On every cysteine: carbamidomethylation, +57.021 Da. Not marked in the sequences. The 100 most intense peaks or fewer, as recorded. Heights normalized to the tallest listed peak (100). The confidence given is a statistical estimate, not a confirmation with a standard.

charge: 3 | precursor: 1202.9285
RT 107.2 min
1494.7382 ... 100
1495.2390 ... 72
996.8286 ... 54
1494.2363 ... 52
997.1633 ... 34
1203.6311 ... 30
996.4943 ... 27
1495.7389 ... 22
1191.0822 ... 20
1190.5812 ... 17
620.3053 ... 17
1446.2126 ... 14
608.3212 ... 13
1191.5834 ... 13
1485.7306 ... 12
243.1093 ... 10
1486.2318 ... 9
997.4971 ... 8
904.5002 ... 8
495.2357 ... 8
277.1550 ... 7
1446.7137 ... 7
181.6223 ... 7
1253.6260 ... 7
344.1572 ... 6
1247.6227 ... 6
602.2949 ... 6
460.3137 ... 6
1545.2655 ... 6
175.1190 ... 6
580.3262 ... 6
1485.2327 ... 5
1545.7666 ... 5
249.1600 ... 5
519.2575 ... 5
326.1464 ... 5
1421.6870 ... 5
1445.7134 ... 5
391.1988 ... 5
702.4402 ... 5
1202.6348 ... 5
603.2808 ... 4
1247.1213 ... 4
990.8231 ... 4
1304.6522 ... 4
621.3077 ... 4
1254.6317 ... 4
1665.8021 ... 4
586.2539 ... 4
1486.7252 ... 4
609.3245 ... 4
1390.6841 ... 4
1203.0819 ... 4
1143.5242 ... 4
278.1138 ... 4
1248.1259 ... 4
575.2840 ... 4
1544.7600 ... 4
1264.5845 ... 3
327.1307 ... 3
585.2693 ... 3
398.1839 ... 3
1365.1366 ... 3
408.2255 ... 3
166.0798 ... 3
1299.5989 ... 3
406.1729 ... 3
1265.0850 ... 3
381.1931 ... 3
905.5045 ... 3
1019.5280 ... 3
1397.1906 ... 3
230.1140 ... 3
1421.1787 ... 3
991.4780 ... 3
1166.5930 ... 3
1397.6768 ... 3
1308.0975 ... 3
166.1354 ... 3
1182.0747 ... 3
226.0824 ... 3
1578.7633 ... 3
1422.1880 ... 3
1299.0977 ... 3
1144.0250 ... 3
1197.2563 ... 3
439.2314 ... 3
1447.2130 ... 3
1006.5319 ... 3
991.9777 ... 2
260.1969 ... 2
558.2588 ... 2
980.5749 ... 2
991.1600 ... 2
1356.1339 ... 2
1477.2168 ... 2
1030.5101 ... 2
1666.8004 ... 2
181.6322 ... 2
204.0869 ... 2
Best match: LYNQTPPWNLPSTLSTQSSTHSFDSDLESLLK
Match confidence: 0.99
Modifications: none | Precursor error: +3.1 ppm | Backbone bonds with an ion: 19 of 31 | Residues whose order the peaks leave open: L1-Y2, W8-N9, P11-L14, S15-Q17, S19-T20, S25-D26, L27-E28, S29-L30, L31-K32
Identified fragments: 260.1969 = y2; 460.3137 = y4; 702.4402 = y6; 904.5002 = y8; 1019.5280 = y9; 1166.5930 = y10; 1253.6260 = y11; 1390.6841 = y12; 1578.7633 = y14; 1665.8021 = y15; 991.4780 = y18^2; 1190.5812 = y22^2; 1247.1213 = y23^2; 1397.1906 = y25^2; 1445.7134 = y26^2; 1494.2363 = y27^2; 1544.7600 = y28^2; 277.1550 = b2; 391.1988 = b3; 519.2575 = b4; 620.3053 = b5; 575.2840 = y10-NH3^2; 1182.0747 = y22-NH3^2; 1485.2327 = y27-H2O^2; 1485.7306 = y27-NH3^2; 602.2949 = b5-H2O; 603.2808 = b5-NH3; 249.1600 = a2; 1197.2563 = precursor-NH3^3; 230.1140 = int. QT; 243.1093 = int. NQ; 278.1138 = int. YN; 326.1464 = int. STH; 344.1572 = int. NQT; 381.1931 = int. PPW; 398.1839 = int. PWN; 406.1729 = int. YNQ; 495.2357 = int. PPWN; 608.3212 = int. PPWNL; 609.3245 = int. PPWNL isotope; 621.3077 = b5 isotope; 905.5045 = y8 isotope; 991.9777 = y18^2 isotope; 1191.0822 = y22^2 isotope; 1191.5834 = y22^2 2nd isotope; 1247.6227 = y23^2 isotope; 1248.1259 = y23^2 2nd isotope; 1254.6317 = y11 isotope; 1446.2126 = y26^2 isotope; 1446.7137 = y26^2 2nd isotope; 1447.2130 = y26^2 3rd isotope; 1486.2318 = y27-NH3^2 isotope; 1486.7252 = y27-NH3^2 2nd isotope; 1494.7382 = y27^2 isotope; 1495.2390 = y27^2 2nd isotope; 1495.7389 = y27^2 3rd isotope; 1545.2655 = y28^2 isotope; 1545.7666 = y28^2 2nd isotope; 1666.8004 = y15 isotope

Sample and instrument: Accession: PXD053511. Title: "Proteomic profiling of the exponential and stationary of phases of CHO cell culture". The sample material stems from Cricetulus griseus. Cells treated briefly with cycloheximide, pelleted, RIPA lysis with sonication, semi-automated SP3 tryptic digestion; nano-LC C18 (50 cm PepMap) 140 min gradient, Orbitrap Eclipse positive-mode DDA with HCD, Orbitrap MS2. The enzyme used for digestion was trypsin. For these measurements the instrument was Orbitrap Eclipse and fragmentation was done by HCD.